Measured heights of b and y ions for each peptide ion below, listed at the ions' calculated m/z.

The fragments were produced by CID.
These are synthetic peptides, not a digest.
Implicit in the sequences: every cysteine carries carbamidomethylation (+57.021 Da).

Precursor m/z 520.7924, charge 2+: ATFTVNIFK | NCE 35
173.09 18 b2
294.18 20 y2
320.16 2 b3
407.27 6 y3
421.21 12 b4
434.75 100 y7++
485.27 11 y8++
620.38 33 y5
634.32 2 b6
721.42 50 y6
747.40 6 b7
868.49 96 y7
894.47 4 b8

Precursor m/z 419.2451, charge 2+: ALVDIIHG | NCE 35
185.13 37 b2
213.10 2 y2
284.20 13 b3
326.18 7 y3
327.18 11 y6++
381.73 4 b7++
383.73 4 y7++
399.22 3 b4
439.27 4 y4
512.31 5 b5
554.29 35 y5
625.39 2 b6
653.36 100 y6

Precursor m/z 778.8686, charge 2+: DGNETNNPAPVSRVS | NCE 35
361.22 7 y3
416.14 5 b4
448.25 39 y4
463.76 1 y9++
517.19 3 b5
547.32 3 y5
571.30 1 y11++
631.23 4 b6
635.82 4 y12++
644.37 100 y6
676.81 16 b13++
692.84 7 y13++
715.41 6 y7
721.36 4 y14++
726.35 44 b14++
745.27 18 b7
812.46 63 y8
842.33 1 b8
913.36 24 b9
926.51 17 y9
1040.55 11 y10
1109.49 19 b11
1141.60 12 y11
1196.52 4 b12
1270.64 2 y12

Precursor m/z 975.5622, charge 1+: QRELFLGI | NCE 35
285.17 9 b2
302.21 2 y3
414.21 84 b3
449.28 4 y4
527.29 28 b4
562.36 3 y5
674.36 61 b5
691.40 15 y6
787.45 74 b6
844.47 100 b7
847.50 1 y7

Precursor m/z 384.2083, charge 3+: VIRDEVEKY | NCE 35
182.08 4 y1
185.13 16 b3++
213.16 6 b2
242.65 5 b4++
269.65 5 y4++
307.17 7 b5++
310.18 3 y2
334.17 4 y5++
356.70 2 b6++
369.26 3 b3
421.22 7 b7++
439.22 16 y3
469.73 100 y7++
484.29 2 b4
485.27 5 b8++
526.27 97 y8++
538.29 7 y4
613.33 10 b5
667.33 1 y5
841.44 2 b7

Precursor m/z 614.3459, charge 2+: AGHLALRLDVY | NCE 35
266.12 8 b3
281.15 3 y2
282.17 1 b6++
379.21 9 b4
416.76 1 b8++
450.25 10 b5
474.27 46 b9++
509.26 1 y4
523.81 100 b10++
550.32 44 y9++
563.33 7 b6
578.83 4 y10++
665.36 8 y5
719.43 7 b7
778.45 12 y6
832.52 4 b8
849.48 30 y7
947.54 13 b9
962.57 14 y8
1046.61 5 b10

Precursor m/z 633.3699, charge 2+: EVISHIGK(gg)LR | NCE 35
229.12 5 b2
288.20 7 y2
342.20 3 b3
419.26 26 y6++
429.23 2 b4
462.77 39 y7++
519.31 55 y8++
530.34 13 y3
566.29 16 b5
568.85 14 y9++
587.36 100 y4
679.38 29 b6
700.45 52 y5
736.40 4 b7
837.51 24 y6
924.54 32 y7
978.54 5 b8
1037.62 8 y8
1091.62 7 b9
1136.69 2 y9

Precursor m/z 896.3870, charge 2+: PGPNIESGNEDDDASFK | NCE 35
294.18 8 y2
366.18 14 b4
381.21 14 y3
452.25 45 y4
463.69 5 y8++
479.26 33 b5
549.22 2 y10++
567.28 37 y5
592.74 3 y11++
608.30 28 b6
682.30 33 y6
695.34 9 b7
713.80 2 y13++
752.36 3 b8
770.82 1 y14++
797.33 23 y7
819.35 40 y15++
847.86 14 y16++
866.40 5 b9
926.37 13 y8
995.44 8 b10
1040.42 12 y9
1097.44 45 y10
1110.47 24 b11
1184.47 100 y11
1225.50 25 b12
1313.51 71 y12
1340.52 32 b13
1411.56 3 b14
1426.60 18 y13
1498.59 4 b15
1540.64 4 y14
1637.69 2 y15
1645.66 3 b16
1694.71 2 y16

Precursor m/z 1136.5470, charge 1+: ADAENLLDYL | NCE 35
501.19 1 b5
614.28 11 b6
636.36 1 y5
727.36 17 b7
750.40 3 y6
842.39 32 b8
879.45 1 y7
950.48 1 y8
1005.45 100 b9
1065.51 1 y9

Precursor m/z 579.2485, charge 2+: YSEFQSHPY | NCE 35
251.10 35 b2
252.12 3 y4++
279.13 35 y2
316.15 2 y5++
380.15 18 b3
389.68 1 y6++
416.19 16 y3
454.20 4 y7++
488.71 6 b8++
497.72 9 y8++
503.22 69 y4
527.21 16 b4
631.28 49 y5
655.27 19 b5
742.30 5 b6
778.35 90 y6
879.36 26 b7
907.39 100 y7
976.42 7 b8
994.43 32 y8

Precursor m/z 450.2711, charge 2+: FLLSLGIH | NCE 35
156.08 1 y1
261.16 47 b2
320.19 2 y6++
326.18 11 y3
374.24 12 b3
439.27 7 y4
461.28 3 b4
526.30 28 y5
574.36 4 b5
639.38 100 y6
752.47 2 y7